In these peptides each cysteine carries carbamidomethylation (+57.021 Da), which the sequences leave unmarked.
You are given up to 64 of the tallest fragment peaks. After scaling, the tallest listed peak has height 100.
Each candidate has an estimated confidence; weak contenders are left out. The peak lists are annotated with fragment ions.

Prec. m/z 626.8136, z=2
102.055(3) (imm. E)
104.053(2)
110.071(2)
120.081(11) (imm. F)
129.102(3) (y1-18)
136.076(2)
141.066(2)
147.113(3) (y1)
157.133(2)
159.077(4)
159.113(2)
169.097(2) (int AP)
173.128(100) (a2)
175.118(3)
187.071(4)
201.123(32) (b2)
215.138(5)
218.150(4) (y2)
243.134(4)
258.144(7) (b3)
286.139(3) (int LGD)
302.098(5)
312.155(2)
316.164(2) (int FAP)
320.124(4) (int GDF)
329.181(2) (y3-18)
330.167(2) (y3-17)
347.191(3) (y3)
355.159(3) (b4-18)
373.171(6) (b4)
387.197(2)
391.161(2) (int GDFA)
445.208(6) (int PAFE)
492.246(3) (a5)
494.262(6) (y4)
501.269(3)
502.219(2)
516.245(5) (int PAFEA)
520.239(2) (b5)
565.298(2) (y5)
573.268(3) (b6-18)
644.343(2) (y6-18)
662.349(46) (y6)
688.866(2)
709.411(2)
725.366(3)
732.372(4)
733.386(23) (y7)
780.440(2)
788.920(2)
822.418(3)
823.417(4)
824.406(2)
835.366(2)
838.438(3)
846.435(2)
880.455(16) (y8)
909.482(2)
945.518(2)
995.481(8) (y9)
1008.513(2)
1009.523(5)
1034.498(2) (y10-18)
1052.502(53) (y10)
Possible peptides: {"SLGDFAPAFEAK": "confident"}
Elemental formula: C58H85N13O18
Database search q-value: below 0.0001
Order not shown by the fragments: S1-L2

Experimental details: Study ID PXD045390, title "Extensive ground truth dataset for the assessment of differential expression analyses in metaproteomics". Proteins were cut into peptides with trypsin. Fragmentation: HCD; instrument: Orbitrap Exploris 480.